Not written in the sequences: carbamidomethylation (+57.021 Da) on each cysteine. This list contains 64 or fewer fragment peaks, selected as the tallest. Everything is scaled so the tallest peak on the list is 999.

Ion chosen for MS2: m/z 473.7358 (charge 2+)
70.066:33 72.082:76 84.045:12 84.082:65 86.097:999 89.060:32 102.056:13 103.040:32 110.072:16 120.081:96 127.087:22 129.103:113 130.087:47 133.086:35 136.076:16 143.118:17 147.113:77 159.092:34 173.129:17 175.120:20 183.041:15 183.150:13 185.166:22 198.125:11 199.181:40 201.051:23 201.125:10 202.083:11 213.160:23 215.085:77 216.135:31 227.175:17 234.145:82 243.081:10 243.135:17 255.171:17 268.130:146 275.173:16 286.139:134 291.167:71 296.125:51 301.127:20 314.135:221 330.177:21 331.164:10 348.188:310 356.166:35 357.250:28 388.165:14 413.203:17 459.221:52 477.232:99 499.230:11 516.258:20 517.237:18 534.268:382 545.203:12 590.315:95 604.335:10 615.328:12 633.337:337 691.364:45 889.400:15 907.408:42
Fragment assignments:
- 86.097: imm(L/I)
- 534.268: y5
- 633.337: y6
- 348.188: y4
- 314.135: b3
- 286.139: a3
- 129.103: y1-H2O
- 234.145: y2
- 147.113: y1
- 72.082: imm(V)
- 291.167: y3
- 84.082: imm(K-NH3)
- 296.125: b3-H2O
- 130.087: y1-NH3
- 159.092: imm(W)
- 216.135: y2-H2O
- 201.051: b2
- 213.160: LV internal
- 185.166: LV-CO internal
- 330.177: y4-H2O
- 301.127: WGG internal
- 516.258: y5-H2O
- 517.237: y5-NH3
- 413.203: b4
- 183.041: b2-H2O
- 388.165: WGGS internal
- 615.328: y6-H2O
- 202.083: GGS internal
- 331.164: y4-NH3
Top hit: [+27.9949]-DGLVWGGSK - probable, 85%
Elemental formula: C42H63N11O14 | Calculated monoisotopic mass: 945.4556 Da | Precursor error: +1.5 ppm | Bonds covered: 7 of 8 | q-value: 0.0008 | From protein: Elongation factor 1-beta (SMACR_07431, A0A8S8ZQ80) | Position in protein: 173-181

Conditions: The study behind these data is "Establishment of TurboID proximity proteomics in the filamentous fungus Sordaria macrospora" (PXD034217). Biological source: Sordaria macrospora. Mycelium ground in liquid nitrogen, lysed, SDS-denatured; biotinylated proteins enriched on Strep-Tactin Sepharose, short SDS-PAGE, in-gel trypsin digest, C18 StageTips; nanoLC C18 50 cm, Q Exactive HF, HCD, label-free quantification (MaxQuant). The sample: material: mycelium; medium: Sordaria Westergaard's medium with 50 nM biotin and 40 mg/L arginine; time: 4 days growth; treatment: biotin boost 10 µM, 30 min; extract: biotin affinity purification (Strep-Tactin). The sample was digested using trypsin. Tandem mass spectra were obtained on Q Exactive HF. Multiply charged fragments may be listed at their singly charged m/z, since the data were charge-deconvoluted.